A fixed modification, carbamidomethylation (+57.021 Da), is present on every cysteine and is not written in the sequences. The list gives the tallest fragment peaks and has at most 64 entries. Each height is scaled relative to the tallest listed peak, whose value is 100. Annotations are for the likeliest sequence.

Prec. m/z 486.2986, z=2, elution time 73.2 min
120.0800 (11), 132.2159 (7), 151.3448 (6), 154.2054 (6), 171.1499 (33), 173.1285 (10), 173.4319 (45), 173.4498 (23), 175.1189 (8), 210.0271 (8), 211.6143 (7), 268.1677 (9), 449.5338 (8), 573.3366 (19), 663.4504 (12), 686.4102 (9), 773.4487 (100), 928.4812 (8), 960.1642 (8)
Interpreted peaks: y1 = 175.12, y5 = 573.34, y6 = 686.41, y7 = 773.45, b3-H2O = 268.17, a2 = 171.15
Possible identities:
* VVSLSTPIR, probability 99%
Modified residues: none
Elemental formula: C43H78N12O13
Theoretical neutral mass: 970.5811 Da
Precursor mass error: +1.6 ppm
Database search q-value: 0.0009
Protein: Testis-specific Y-encoded-like protein 4 (Tspyl4, Q8VD63)
Protein positions: 315-323

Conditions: Sample: Mus musculus. Sample conditions: material: testis lysate; treatment: SLX/SLXL1 antibody immunoprecipitation. The protein sample was treated with trypsin for digestion. Fragmentation by HCD.